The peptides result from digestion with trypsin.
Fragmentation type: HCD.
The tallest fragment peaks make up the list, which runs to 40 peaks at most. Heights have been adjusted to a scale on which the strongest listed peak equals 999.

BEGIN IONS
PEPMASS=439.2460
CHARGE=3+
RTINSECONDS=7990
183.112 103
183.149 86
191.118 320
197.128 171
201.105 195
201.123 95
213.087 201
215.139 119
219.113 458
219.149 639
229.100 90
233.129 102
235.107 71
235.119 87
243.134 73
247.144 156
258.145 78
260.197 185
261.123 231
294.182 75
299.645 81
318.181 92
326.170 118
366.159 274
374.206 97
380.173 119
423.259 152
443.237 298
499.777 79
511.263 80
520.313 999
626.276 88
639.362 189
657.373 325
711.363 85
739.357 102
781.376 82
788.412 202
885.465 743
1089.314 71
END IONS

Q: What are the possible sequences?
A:
- VFALPMHPYLK, 0.99

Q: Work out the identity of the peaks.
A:
- int(FA-CO), 191.118
- int(PM-CO), 201.105
- int(FA), 219.113
- a2, 219.149
- int(PM), 229.100
- int(PY-CO), 233.129
- int(HP), 235.119
- b2, 247.144
- y2, 260.197
- int(PY), 261.123
- b3, 318.181
- int(PMH), 366.159
- int(PYL), 374.206
- y3, 423.259
- y7++, 443.237
- y8++, 499.777
- int(HPYL), 511.263
- y4, 520.313
- int(PMHPY), 626.276
- y5, 657.373
- int(PMHPYL), 739.357
- y6, 788.412
- y7, 885.465

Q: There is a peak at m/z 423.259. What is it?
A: What appears at m/z 423.259 is y3, namely the last 3 residues (YLK), charge 1+.

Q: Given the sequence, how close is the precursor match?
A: The deviation from the calculated m/z of 439.2459 is +0.2 ppm.

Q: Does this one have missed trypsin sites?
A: Missed cleavages: none.

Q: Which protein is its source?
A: DegT/DnrJ/EryC1/StrS family protein (CT1477, Q8KCE5), residues 347 to 357.